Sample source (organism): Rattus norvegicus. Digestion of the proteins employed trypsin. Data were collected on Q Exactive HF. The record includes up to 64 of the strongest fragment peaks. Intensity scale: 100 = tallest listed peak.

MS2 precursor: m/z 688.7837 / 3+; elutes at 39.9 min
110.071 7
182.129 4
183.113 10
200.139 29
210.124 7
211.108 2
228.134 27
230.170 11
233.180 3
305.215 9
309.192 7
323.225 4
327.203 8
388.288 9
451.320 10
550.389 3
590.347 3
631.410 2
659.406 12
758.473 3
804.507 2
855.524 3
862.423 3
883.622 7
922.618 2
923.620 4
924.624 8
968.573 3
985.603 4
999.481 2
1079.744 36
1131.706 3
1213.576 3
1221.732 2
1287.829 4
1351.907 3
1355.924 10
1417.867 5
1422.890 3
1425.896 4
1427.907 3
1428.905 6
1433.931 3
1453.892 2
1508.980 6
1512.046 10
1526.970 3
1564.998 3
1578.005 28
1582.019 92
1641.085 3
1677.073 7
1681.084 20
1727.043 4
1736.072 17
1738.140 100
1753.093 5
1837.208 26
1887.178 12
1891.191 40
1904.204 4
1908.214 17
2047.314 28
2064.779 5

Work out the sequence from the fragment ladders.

For precursor m/z 688.7837 and charge 3+: neutral mass 2063.329 Da.

y ladder from the C-terminus, baseline water + proton = 19.018:
y1 451.320: +432.302 = K(+304.21)
y2 883.622: +432.302 = K(+304.21)
y4 1079.744: +196.122 = a mass that would fit P + V
y5 1512.046: +432.302 = K(+304.21)
y6 1641.085: +129.039 = E
y7 1738.140: +97.055 = P
y8 1837.208: +99.068 = V
Beyond the last y ion, up to the whole peptide (MH+): 227.13 = a mass that would fit A + R, or L/I + N, or Q + V

b ladder, starting at 1.007 for a proton, read from the N-terminus:
b2 228.134: +227.127 = a mass that would fit A + R, or L/I + N, or Q + V
b3 327.203: +99.069 = V
b 985.603: +658.400 = an unassigned stretch

Result: [227.127 Da]VPEK(tmtpro)[196.122 Da]K(tmtpro)K(tmtpro), incomplete where a mass is shown.

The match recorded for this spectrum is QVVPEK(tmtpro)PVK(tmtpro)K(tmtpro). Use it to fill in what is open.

The gap of 227.127 is QV, calculated 227.127.
The gap of 196.122 is PV, calculated 196.121.
The whole peptide comes to 2063.329 Da, against 2063.329 measured.

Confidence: firm, 99%
Peak labels: 200.139 -> a2 | 210.124 -> b2-H2O | 211.108 -> b2-NH3 | 228.134 -> b2 | 305.215 -> cleaved tag | 309.192 -> b3-H2O | 327.203 -> b3 | 451.320 -> y1 | 659.406 -> int. PEK(tmtpro) | 758.473 -> int. VPEK(tmtpro) | 855.524 -> int. PEK(tmtpro)PV | 883.622 -> y2 | 968.573 -> b6-NH3 | 985.603 -> b6 | 1079.744 -> y4 | 1287.829 -> int. PEK(tmtpro)PVK(tmtpro) | 1512.046 -> y5 | 1641.085 -> y6 | 1738.140 -> y7 | 1837.208 -> y8